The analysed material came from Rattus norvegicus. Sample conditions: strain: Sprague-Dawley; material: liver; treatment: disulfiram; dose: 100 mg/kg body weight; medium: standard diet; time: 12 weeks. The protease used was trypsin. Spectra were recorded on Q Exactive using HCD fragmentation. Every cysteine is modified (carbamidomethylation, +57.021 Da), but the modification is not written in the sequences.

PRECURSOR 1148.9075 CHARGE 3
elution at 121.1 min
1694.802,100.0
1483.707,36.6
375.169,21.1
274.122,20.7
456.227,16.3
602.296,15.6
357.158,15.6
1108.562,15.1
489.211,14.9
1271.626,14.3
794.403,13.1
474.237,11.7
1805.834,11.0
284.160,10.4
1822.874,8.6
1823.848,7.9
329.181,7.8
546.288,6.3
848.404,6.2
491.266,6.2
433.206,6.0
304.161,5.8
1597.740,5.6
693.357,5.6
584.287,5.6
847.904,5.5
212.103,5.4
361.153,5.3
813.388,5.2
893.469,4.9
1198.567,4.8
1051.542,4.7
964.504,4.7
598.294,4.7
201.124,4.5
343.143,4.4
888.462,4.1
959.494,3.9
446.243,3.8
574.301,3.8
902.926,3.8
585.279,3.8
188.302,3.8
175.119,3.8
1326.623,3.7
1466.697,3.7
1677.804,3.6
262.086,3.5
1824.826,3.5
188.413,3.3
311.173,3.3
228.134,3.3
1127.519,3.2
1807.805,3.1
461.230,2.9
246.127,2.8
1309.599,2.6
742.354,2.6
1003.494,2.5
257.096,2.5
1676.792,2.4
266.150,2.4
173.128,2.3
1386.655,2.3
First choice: VDLFYLHAPDHGTPIVETLQACQQLHQEGK
Assignment confidence: 90%
Formula: C153H234N42O47S
Calculated mass: 3443.6932 Da
Matched intensity: 15%
Bonds covered: 9 of 29
From protein: Aflatoxin B1 aldehyde reductase member 2 (Akr7a2, Q8CG45)
Residues: 143-172
Stretches of unproven order: V1-H7, P9-T13, P14-T18, C22-L25, Q27-K30
Marked peaks: {"1483.707": "b26-H2O²⁺", "693.357": "y6-H2O", "1198.567": "y10", "598.294": "y5", "888.462": "b7", "959.494": "b8", "1326.623": "y11", "1466.697": "b13", "1127.519": "y9", "461.230": "y4", "1309.599": "y11-NH3", "1003.494": "b18²⁺"}
Probably co-isolated: ICTVQPNPDYGSAVTFLEER [z=2] - y1 175.119, b2 274.122, y2 304.161, b3 375.169, b4 474.237, y4 546.288, b5 602.296, y6 794.403, b7 813.388, y7 893.469, y8 964.504, y9 1051.542, y10 1108.562, y11 1271.626, y12 1386.655, y14 1597.740, y15 1694.802